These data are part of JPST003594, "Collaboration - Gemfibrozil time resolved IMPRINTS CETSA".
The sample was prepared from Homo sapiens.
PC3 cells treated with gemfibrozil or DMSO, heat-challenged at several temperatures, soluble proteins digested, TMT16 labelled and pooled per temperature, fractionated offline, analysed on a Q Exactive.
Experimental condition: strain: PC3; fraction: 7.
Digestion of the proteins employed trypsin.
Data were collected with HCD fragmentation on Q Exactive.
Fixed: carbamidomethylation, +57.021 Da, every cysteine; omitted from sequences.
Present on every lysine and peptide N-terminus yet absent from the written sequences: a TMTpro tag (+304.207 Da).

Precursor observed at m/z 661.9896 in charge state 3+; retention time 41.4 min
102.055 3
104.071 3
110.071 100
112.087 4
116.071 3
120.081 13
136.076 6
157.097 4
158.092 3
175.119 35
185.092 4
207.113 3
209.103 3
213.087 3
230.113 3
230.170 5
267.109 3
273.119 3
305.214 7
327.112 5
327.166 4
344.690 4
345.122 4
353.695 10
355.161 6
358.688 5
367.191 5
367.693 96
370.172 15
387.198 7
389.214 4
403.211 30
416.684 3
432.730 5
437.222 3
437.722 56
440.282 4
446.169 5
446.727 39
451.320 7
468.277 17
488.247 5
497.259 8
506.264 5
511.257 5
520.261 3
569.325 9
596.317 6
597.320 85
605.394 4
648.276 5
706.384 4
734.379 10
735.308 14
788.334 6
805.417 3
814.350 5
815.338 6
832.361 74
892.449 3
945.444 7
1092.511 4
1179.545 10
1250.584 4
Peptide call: YEHASFIPSCTPDR
Estimated probability: 0.99
Next best: none
Elemental formula: C81[13C]7H131N21[15N]2O27S | Theoretical neutral mass: 1982.9481 Da | Precursor mass error: -0.6 ppm | Intensity explained: 89% | Bond coverage: 12 of 13 | Organism: Homo sapiens | Stretches of unproven order: P12-D13
Assigned peaks: 102.06 is imm E | 110.07 is imm H | 112.09 is imm R-17 | 120.08 is imm F | 136.08 is imm Y | 157.10 is internal-PS-28 | 158.09 is y1-17 | 175.12 is y1 | 185.09 is internal-PS | 209.10 is internal-HA | 213.09 is internal-PD | 267.11 is internal-EH | 273.12 is y2-17 | 305.21 is cleaved tag | 327.11 is internal-PSC-18 | 345.12 is internal-PSC | 358.69 is b3-18^2 | 367.69 is b3^2 | 370.17 is y3-17 | 387.20 is y3 | 403.21 is b4^2 | 416.68 is y7^2 | 437.72 is b5-18^2 | 440.28 is a1 | 446.17 is internal-PSCT | 446.73 is b5^2 | 468.28 is b1 | 488.25 is y4 | 511.26 is b6-18^2 | 520.26 is b6^2 | 569.33 is a2 | 597.32 is b2 | 648.28 is y5 | 706.38 is a3 | 734.38 is b3 | 735.31 is y6 | 805.42 is b4 | 814.35 is y7-18 | 815.34 is y7-17 | 832.36 is y7 | 892.45 is b5 | 945.44 is y8 | 1092.51 is y9 | 1179.55 is y10 | 1250.58 is y11